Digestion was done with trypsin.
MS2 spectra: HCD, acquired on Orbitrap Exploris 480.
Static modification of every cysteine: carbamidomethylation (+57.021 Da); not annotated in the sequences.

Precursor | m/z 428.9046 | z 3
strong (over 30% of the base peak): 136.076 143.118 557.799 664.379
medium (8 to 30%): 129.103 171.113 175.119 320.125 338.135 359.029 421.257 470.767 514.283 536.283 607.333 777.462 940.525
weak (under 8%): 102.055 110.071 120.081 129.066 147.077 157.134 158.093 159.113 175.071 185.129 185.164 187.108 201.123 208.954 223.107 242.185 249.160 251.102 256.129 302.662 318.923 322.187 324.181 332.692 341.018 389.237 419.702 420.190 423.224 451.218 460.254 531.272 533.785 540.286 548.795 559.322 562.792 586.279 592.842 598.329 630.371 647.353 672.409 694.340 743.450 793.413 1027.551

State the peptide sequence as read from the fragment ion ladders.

With m/z 428.9046 and charge 3+, the precursor has a neutral mass of 1283.692 Da.

y ladder as read from the C-terminus, with water plus a proton (19.018) as the base:
y1 175.119: +156.101 = R
y2 322.187: +147.068 = F
y3 421.257: +99.070 = V
y4 536.283: +115.026 = D
y5 664.379: +128.096 = K
y6 777.462: +113.083 = L/I
y7 940.525: +163.063 = Y
y8 1027.551: +87.026 = S
Step from the last y ion to MH+: 257.15 = a gap consistent with E + K, or R + T

Together the steps give [257.15]SYLKDVFR, with each open stretch written as its mass. L = Leu or Ile.

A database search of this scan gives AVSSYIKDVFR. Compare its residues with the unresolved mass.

AVS accounts for the 257.15 gap (calc. 257.138).
Peptide mass: 1283.687 Da (calculated).

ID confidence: 0.99
Peak annotations:
a2 143.118
y9 2+ 557.799
y5 664.379
Imm-Y 136.076
y6 777.462
y4 536.283
b2 171.113
int SSY-H2O 320.125
y7 2+ 470.767
y8 2+ 514.283
int SSY 338.135
y10 2+ 607.333
y3 421.257
y1 175.119
y7 940.525
int SS-CO 147.077
y6 2+ 389.237
y9-H2O 2+ 548.795
int SS 175.071
Imm-F 120.081
y5 2+ 332.692
int SY-CO 223.107
y2 322.187
int SY 251.102
y10-H2O 2+ 598.329
int SSYI 451.218
precursor-NH3 3+ 423.224
y8 1027.551
int IK 242.185
y5-NH3 647.353
int VS 187.108
y5-NH3 2+ 324.181
int VS-CO 159.113
y1-NH3 158.093